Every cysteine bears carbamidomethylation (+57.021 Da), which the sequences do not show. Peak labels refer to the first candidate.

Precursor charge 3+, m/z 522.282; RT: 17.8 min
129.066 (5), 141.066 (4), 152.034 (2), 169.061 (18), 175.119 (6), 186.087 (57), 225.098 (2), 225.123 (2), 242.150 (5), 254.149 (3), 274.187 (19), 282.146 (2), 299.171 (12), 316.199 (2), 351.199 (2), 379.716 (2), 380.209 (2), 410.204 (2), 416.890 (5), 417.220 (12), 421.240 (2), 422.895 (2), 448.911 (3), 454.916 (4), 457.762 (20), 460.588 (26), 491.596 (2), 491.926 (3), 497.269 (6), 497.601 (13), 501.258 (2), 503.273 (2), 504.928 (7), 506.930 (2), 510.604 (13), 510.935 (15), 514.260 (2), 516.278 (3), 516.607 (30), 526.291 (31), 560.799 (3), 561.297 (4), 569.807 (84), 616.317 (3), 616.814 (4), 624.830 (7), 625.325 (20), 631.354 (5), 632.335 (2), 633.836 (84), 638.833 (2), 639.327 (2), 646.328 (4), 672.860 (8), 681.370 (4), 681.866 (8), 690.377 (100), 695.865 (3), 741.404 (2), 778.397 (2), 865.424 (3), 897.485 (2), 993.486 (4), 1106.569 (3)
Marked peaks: 690.38 -> y12²⁺; 633.84 -> y11²⁺; 569.81 -> y10²⁺; 186.09 -> b2; 526.29 -> y9²⁺; 516.61 -> parent-NH3³⁺; 460.59 -> y12³⁺; 625.33 -> y11-NH3²⁺; 457.76 -> y8²⁺; 274.19 -> y2; 169.06 -> b2-NH3; 299.17 -> b3; 681.87 -> y12-NH3²⁺; 624.83 -> y11-H2O²⁺; 175.12 -> y1; 242.15 -> internal QL; 561.30 -> y10-NH3²⁺; 646.33 -> b12²⁺; 681.37 -> y12-H2O²⁺; 516.28 -> parent-H2O³⁺; 695.87 -> b13²⁺; 560.80 -> y10-H2O²⁺; 422.90 -> y11³⁺; 282.15 -> b3-NH3; 897.49 -> y8-NH3; 514.26 -> b5; 503.27 -> y13³⁺; 410.20 -> b4-NH3; 225.10 -> internal SH; 379.72 -> y6²⁺; 741.40 -> y6-NH3
Proposed peptide: GQLQSHGVQAREVR
Estimated confidence: 99%
Calculated mass: 1563.8230 Da
Intensity explained: 79%
Bond coverage: 9 of 13
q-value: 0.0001
Source protein: RNA-binding protein 10 (RBM10, P98175)
Species: Homo sapiens
Precursor neutral mass: 1563.824 Da
Residues whose order the peaks leave open: G7-V8, Q9-E12

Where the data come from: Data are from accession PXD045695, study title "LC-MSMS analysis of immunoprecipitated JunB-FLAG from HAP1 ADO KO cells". The sample was taken from Homo sapiens. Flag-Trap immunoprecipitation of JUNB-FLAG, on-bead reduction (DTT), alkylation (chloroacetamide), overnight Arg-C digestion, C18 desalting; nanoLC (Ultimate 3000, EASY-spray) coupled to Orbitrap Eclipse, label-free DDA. Sample conditions: strain: HAP1; material: cells; genotype: ADO knockout, transfected with JUNB-FLAG plasmid; health: chronic myelogenous leukemia derived cell line; treatment: non-targeting control siRNA; dose: 25 nM siRNA; medium: IMDM; extract: JUNB-FLAG immunoprecipitation (Flag-Trap), Arg-C digest. Acquisition details: instrument Orbitrap Eclipse, fragmentation HCD.